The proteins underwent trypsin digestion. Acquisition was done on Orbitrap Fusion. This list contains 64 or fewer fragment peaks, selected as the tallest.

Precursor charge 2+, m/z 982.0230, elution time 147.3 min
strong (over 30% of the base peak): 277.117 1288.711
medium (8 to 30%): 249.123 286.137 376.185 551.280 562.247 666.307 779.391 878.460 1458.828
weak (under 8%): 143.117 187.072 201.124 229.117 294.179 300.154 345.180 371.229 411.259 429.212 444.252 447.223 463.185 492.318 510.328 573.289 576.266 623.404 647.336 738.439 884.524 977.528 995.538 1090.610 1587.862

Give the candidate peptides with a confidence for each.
{"FEVEGIPTLVVLDEQFK": "99%"}

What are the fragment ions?
internal EG (187.072); internal EV-CO (201.124); internal EV (229.117); a2 (249.123); b2 (277.117); internal VEG (286.137); y2 (294.179); internal EGI (300.154); b3 (376.185); internal PTLV (411.259); internal PTLVV (510.328); y4 (551.280); b5 (562.247); y5 (666.307); y6 (779.391); y7 (878.460); y8 (977.528); y9 (1090.610); y11 (1288.711); y13 (1458.828); y14 (1587.862)

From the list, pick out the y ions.
y2, y4, y5, y6, y7, y8, y9, y11, y13 and y14.

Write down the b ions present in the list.
b2, b3 and b5.